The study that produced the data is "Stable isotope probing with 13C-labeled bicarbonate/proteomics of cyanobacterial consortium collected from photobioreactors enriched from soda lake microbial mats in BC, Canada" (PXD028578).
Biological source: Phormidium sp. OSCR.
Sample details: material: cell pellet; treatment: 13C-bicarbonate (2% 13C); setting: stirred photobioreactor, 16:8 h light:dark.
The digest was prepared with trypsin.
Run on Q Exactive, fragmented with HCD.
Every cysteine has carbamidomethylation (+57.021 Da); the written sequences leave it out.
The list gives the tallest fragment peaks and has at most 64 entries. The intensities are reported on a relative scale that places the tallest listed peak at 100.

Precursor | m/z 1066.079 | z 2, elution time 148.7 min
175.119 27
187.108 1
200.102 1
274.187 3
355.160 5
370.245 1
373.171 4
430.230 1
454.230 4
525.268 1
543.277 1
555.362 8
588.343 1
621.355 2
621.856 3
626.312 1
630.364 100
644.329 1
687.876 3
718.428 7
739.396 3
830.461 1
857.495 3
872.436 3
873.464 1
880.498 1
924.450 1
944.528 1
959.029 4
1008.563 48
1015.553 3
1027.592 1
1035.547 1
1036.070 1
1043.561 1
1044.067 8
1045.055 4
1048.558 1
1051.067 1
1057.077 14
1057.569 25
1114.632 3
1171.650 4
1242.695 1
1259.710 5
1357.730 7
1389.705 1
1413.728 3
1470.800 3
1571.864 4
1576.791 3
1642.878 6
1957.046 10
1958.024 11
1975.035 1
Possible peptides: none found
Observed mass: 2130.143 Da